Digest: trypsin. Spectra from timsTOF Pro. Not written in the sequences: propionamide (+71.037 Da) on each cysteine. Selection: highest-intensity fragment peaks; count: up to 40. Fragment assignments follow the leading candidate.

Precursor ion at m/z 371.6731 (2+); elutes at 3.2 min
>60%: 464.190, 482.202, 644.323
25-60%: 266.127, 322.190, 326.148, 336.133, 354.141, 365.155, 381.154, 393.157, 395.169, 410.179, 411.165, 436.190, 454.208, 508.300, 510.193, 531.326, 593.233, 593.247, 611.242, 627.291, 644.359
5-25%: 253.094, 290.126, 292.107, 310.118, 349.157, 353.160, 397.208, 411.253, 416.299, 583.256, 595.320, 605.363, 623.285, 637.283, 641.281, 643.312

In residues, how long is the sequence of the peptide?
7 residues.

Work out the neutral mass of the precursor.
741.332 Da, which is the difference m/z − 1.00728 multiplied by 2.

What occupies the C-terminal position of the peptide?
That is leucine or isoleucine (L/I).

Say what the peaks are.
641.281 (y6), 354.141 (b3), 411.165 (b4), 482.202 (b5), 611.242 (b6), 623.285 (y6-H2O), 336.133 (b3-H2O), 393.157 (b4-H2O), 464.190 (b5-H2O), 593.233 (b6-H2O), 326.148 (a3), 454.208 (a5), 266.127 (HGA internal), 310.118 (DHG internal), 381.154 (DHGA internal), 395.169 (HGAE internal)

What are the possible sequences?
TDHGAEI (high)

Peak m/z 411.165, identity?
At m/z 411.165: b4, corresponding to the first 4 residues (TDHG), charge 1+.